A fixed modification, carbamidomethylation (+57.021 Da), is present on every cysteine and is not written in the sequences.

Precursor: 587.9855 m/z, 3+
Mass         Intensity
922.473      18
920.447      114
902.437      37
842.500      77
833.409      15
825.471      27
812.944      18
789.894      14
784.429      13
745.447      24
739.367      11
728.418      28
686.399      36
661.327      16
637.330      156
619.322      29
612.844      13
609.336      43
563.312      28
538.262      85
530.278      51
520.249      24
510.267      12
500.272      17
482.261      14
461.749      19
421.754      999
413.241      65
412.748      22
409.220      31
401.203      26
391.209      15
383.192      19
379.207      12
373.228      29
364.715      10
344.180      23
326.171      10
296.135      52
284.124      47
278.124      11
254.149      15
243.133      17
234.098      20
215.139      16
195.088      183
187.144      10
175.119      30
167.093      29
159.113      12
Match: HGTLEVPADPPLRFGR (confidence 0.99)
Modified residues: none
Formula: C79H124N24O22
Protein: Pentacotripeptide-repeat region of PRORP domain-containing protein (LtaPh_2017200, A0A640KET7)
Measured neutral mass: 1760.935 Da
Order taken from the database: P7-D9, P11-R13, F14-G15
Explained peaks:
ion	m/z
y1	175.119
y3	379.207
y6	745.447
y6(2+)	373.228
y7	842.500
y7(2+)	421.754
y10(2+)	563.312
y11(2+)	612.844
y14(2+)	784.429
y15(2+)	812.944
b2	195.088
b3	296.135
b4	409.220
b5	538.262
b6	637.330
b9	920.447
y6-NH3	728.418
y6-NH3(2+)	364.715
y7-NH3	825.471
y7-NH3(2+)	413.241
b3-H2O	278.124
b4-H2O	391.209
b5-H2O	520.249
b6-H2O	619.322
b9-H2O	902.437
a2	167.093
a5	510.267
a6	609.336
internal-TL-CO	187.144
internal-TL	215.139
internal-LE	243.133
internal-PAD	284.124
internal-EVP	326.171
internal-TLE	344.180
internal-VPAD	383.192
internal-GTLE	401.203

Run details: Species listed for the study: Leishmania tarentolae and Trypanosoma cruzi cruzi. Proteins were cut into peptides with trypsin. For these measurements the instrument was Q Exactive and fragmentation was done by HCD.